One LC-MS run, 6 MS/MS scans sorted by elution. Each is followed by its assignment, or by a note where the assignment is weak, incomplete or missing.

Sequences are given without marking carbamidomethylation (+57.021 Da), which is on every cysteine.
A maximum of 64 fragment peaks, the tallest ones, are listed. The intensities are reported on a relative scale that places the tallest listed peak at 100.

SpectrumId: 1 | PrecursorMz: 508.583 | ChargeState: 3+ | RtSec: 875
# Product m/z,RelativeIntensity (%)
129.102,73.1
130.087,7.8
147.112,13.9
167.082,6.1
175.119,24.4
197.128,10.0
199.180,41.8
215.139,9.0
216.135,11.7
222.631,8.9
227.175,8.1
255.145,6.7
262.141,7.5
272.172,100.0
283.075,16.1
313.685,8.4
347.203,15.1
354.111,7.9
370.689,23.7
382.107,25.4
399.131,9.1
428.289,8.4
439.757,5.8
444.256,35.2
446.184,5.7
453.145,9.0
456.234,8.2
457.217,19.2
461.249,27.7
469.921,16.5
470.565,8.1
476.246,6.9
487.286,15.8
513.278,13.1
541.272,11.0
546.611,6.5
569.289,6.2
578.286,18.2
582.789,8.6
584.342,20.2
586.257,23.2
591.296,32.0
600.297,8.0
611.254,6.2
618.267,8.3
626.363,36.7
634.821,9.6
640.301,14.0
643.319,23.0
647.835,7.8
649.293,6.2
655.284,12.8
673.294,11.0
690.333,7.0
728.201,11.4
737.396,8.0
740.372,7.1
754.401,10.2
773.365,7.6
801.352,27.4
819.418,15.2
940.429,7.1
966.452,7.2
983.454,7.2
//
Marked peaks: y1 at 147.112, y2 at 262.141, y4 at 487.286, y5 at 584.342, y11^2 at 649.293, b2 at 227.175, y1-18 at 129.102, y1-17 at 130.087, y7-98 at 754.401, y11-98^2 at 600.297, a2 at 199.180
Candidates, best first:
1. LLSKDDTS[+79.9663]PPKDK [0.70]
2. LLSKDDT[+79.9663]SPPKDK [0.10]
3. LLS[+79.9663]KDDTSPPKDK [0.05]
Same sequence; the site is what is uncertain.
From protein: Rho GTPase-activating protein 21 (Arhgap21, Q6DFV3)
Location: 1102-1114
Species: Mus musculus

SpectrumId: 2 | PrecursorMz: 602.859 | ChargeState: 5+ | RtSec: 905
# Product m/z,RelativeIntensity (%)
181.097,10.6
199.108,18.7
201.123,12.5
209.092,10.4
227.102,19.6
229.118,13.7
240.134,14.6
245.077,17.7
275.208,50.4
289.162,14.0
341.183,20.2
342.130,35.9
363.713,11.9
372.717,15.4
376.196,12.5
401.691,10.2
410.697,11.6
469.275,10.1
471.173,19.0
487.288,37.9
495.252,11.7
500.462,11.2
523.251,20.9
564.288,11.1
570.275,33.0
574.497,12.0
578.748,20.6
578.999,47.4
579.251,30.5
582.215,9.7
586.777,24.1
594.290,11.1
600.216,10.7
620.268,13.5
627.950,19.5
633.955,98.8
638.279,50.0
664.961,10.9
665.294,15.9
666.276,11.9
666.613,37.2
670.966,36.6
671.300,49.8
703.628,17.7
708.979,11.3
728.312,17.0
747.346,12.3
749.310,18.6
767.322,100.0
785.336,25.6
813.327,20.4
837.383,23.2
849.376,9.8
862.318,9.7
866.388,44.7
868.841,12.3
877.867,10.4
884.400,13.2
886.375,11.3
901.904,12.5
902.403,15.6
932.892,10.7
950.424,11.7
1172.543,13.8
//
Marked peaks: y2 at 275.208, y4 at 487.288, y6^2 at 372.717, y14^2 at 886.375, y16^3 at 666.613, b7 at 785.336, b8 at 884.400, b11^2 at 620.268, y4-18 at 469.275, y6-18^2 at 363.713, y10-98 at 1172.543, y10-98^2 at 586.777, y14-98^2 at 837.383, y15-98^2 at 901.904, y16-98^2 at 950.424, b5-18 at 523.251, b6-18 at 638.279, b7-18 at 767.322, b8-18 at 866.388, int KPD at 341.183, int PED at 342.130, int PEDE at 471.173, int PEDEE at 600.216, int PEDEEK at 728.312, y15-98^2 iso1 at 902.403
Candidates, best first:
1. EGKPEDEVEPEDEEKS[+79.9663]DEDEKPDKK [0.90]
Mods: phosphorylation on S16
Chemical formula: C120H189N30O58P
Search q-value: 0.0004
From protein: Transcription elongation factor A protein-like 3 (Tceal3, Q8R0A5)
Location: 15-39
Species: Mus musculus
Order not fixed by the main ion series: E1-E7, P10-E11, D12-D19, E20-K21, P22-D23

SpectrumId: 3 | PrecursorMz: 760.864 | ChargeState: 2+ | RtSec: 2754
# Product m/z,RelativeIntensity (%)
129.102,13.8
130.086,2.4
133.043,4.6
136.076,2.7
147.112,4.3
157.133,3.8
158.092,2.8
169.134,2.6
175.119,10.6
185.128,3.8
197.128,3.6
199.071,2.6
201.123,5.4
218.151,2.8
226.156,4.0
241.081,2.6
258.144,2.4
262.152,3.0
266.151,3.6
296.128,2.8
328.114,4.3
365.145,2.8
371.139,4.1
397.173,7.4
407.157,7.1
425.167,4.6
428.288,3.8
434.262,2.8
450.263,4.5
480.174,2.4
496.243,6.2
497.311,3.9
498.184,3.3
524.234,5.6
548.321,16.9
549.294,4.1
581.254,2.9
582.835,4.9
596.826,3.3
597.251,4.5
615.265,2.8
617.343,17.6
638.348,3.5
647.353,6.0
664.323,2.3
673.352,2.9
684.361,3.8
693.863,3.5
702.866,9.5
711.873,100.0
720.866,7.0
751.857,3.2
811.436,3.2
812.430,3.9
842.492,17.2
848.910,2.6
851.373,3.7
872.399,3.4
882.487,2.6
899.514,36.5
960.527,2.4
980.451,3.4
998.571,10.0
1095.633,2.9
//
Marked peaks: y1 at 175.119, y5 at 617.343, y7 at 842.492, y8 at 899.514, y8^2 at 450.263, y10 at 1095.633, y10^2 at 548.321, y1-17 at 158.092, y8-17 at 882.487, y11-98^2 at 582.835, y12-98^2 at 647.353, b2-18 at 241.081, b3-98 at 328.114, b4-98 at 425.167, b5-98 at 524.234, b6-98 at 581.254, parent-98^2 at 711.873, parent-18^2 at 751.857, int PV-28 at 169.134, int PV at 197.128, int PK at 226.156
Candidates, best first:
1. [+42.0106]-SES[+79.9663]PVGPKPTMLR [0.99]
Mods: acetylation on the N-terminus and phosphorylation on S3
Chemical formula: C62H106N17O23PS
From protein: Tensin-3 (Tns3, Q5SSZ5)
Location: 892-904
Species: Mus musculus
Order not fixed by the main ion series: S1-S3, P4-V5, P7-K8, P9-L12

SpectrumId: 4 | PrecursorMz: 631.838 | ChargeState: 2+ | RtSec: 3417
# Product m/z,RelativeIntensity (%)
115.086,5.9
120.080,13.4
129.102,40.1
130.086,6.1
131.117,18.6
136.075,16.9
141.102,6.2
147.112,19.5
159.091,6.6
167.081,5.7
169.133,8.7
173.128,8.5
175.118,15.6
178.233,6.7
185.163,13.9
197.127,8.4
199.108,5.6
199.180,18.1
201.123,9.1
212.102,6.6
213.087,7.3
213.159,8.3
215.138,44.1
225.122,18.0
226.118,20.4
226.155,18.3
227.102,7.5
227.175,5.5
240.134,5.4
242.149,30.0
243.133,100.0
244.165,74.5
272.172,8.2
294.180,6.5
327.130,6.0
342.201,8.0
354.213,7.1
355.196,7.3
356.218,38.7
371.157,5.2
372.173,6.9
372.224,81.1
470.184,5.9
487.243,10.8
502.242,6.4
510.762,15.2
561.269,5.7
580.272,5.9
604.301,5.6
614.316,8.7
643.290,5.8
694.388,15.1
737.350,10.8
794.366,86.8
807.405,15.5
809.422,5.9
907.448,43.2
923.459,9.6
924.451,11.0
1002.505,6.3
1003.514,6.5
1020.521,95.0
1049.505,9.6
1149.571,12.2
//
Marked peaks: y1 at 147.112, y3 at 372.224, y4 at 487.243, y6 at 737.350, y7 at 794.366, y8 at 907.448, y9 at 1020.521, y9^2 at 510.762, y10 at 1149.571, b2 at 243.133, b3 at 356.218, y1-18 at 129.102, y1-17 at 130.086, y3-18 at 354.213, y3-17 at 355.196, y9-17 at 1003.514, b2-18 at 225.122, a2 at 215.138, int LL-28 at 199.180, int DP at 213.087, int PQ at 226.118, int LL at 227.175, Y immonium at 136.075
Candidates, best first:
1. IELLGSYDPQK [0.98]
Mods: none
Chemical formula: C57H91N13O19
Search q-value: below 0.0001
From protein: Low molecular weight phosphotyrosine protein phosphatase (Acp1, Q9D358)
Location: 114-124
Species: Mus musculus
Order not fixed by the main ion series: S6-Y7, P9-Q10

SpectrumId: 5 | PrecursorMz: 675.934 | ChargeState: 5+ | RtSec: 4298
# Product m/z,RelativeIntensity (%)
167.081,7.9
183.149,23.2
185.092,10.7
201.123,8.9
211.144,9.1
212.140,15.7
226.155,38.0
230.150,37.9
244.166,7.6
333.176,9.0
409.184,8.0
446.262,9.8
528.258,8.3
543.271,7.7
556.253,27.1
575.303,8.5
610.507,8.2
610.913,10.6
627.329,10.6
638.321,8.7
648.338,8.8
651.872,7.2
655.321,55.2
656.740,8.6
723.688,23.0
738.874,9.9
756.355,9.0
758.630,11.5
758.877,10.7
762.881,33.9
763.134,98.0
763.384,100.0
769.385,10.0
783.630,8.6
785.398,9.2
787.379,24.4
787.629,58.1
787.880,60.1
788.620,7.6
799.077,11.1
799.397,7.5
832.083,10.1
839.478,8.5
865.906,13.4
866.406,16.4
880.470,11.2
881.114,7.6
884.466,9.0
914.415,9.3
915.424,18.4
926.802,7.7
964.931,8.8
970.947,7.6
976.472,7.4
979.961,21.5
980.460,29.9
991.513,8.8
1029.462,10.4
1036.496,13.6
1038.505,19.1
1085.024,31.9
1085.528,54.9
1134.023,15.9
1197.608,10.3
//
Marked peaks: y3 at 333.176, y4 at 446.262, y5 at 575.303, y18^2 at 1134.023, y18^3 at 756.355, b2 at 230.150, b6 at 638.321, b7 at 785.398, b8 at 884.466, y9-98 at 991.513, y14-98^2 at 865.906, y15-98^2 at 915.424, y16-98^2 at 979.961, y17-98^2 at 1036.496, y18-98^2 at 1085.024, y20-98^2 at 1197.608, b2-18 at 212.140, b12-17^2 at 651.872, int PSSH at 409.184, int PSSHF at 556.253, int PSSHFV at 655.321, y14-98^2 iso1 at 866.406, y16-98^2 iso1 at 980.460, y18-98^2 iso1 at 1085.528
Candidates, best first:
1. TKPSSHFVPKPIEVCMYREPS[+79.9663]LHEIGEK [0.90]
Mods: phosphorylation on S21
Chemical formula: C147H232N39O46PS2
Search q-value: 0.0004
From protein: Fibroblast growth factor 12 (Fgf12, P61329)
Location: 192-219
Species: Mus musculus
Order not fixed by the main ion series: T1-K2, P3-H6, P9-K10, P11-H23, G26-K28

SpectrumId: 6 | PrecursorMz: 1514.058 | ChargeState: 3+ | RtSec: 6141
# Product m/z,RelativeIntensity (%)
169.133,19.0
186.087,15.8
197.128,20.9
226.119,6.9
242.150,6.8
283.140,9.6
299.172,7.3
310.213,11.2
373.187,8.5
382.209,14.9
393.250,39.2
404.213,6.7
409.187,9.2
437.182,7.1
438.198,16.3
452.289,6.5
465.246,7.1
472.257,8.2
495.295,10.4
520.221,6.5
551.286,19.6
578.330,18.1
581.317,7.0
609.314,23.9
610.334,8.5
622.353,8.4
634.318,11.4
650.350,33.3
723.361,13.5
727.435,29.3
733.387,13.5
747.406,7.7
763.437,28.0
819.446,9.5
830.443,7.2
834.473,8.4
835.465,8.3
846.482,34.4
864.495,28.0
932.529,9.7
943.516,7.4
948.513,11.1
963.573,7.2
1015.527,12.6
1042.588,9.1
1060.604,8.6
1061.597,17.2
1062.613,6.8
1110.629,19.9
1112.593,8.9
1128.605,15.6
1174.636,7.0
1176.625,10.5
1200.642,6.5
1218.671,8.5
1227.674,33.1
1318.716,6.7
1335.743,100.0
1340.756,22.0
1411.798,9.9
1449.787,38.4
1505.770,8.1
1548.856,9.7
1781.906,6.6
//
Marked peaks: y4 at 404.213, y7 at 727.435, y8 at 864.495, y10 at 1110.629, y12 at 1335.743, y13 at 1449.787, y14 at 1548.856, b2 at 186.087, b3 at 283.140, b4 at 382.209, b5 at 495.295, y8-18 at 846.482, y12-17 at 1318.716, b6-98 at 578.330, b10-98 at 1015.527, b11-98 at 1128.605, b12-98 at 1227.674, b13-98 at 1340.756, b14-98 at 1411.798, int PV-28 at 169.133, int PV at 197.128, int QP at 226.119, int QL at 242.150, int IAN at 299.172, int PVL at 310.213, int PQF at 373.187, int PPDQ at 438.198, int PILQ at 452.289, int PQFV at 472.257, int PPDQL at 551.286, int PQFVH at 609.314, int PPDQLV at 650.350
Candidates, best first:
1. GQPVLT[+79.9663]PPDQLVIANIDQSDFEGFS[+79.9663]YVNPQFVHPILQSAV [0.60]
2. GQPVLT[+79.9663]PPDQLVIANIDQS[+79.9663]DFEGFSYVNPQFVHPILQSAV [0.25]
Same sequence; the site is what is uncertain.
From protein: Protein kinase C alpha type (Prkca, P20444)
Location: 633-672
Species: Mus musculus

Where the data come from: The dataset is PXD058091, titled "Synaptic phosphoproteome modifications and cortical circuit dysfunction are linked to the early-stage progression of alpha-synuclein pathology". Sample origin: Mus musculus. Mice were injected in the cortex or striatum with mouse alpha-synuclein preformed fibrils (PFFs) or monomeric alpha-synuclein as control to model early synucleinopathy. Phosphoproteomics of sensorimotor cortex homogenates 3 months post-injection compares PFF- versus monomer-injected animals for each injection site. Protease used: trypsin. Which instrument and fragmentation? Orbitrap Fusion Lumos and HCD.